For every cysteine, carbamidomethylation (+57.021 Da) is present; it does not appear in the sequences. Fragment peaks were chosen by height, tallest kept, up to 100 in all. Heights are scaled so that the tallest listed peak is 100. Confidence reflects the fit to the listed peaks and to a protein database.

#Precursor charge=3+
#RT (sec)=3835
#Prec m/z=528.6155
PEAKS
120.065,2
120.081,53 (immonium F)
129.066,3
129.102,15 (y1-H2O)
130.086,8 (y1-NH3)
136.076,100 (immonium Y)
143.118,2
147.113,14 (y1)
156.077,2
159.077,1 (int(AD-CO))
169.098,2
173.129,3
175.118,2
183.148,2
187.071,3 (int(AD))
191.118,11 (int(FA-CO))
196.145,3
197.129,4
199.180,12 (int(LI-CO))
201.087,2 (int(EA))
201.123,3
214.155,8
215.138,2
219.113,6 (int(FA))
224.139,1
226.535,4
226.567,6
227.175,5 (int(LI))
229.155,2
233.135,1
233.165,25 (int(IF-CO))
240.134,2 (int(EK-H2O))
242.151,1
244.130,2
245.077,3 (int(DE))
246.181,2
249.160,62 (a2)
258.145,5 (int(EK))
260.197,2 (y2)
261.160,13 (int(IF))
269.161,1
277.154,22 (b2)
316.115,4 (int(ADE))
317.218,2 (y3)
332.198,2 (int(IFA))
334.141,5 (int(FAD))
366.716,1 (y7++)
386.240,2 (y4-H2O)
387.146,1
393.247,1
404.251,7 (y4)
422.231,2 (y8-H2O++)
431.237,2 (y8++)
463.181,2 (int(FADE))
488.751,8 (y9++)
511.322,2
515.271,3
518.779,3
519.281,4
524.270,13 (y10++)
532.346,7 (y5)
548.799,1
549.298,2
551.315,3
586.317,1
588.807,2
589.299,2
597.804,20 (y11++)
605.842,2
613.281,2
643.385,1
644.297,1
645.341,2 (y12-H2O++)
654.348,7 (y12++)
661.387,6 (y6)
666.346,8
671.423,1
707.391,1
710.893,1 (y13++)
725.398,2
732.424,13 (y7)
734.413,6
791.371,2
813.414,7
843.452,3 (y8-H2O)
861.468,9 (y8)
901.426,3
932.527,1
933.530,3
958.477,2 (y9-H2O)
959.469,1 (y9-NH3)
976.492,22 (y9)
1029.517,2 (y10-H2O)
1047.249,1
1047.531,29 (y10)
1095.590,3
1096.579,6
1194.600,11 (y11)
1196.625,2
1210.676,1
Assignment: YLIFADEAEKSGLK, 99%
PTMs: none
Monoisotopic mass: 1582.8243 Da
Precursor error: +0.3 ppm
Cleavages seen: 13 of 13
Neutral mass: 1582.825 Da

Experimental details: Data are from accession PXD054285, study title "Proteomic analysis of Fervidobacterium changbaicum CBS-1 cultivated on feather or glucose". The sample is from Fervidobacterium changbaicum. Enzymatic digestion was performed using trypsin. Measurements were performed with Orbitrap Exploris 480 as the instrument.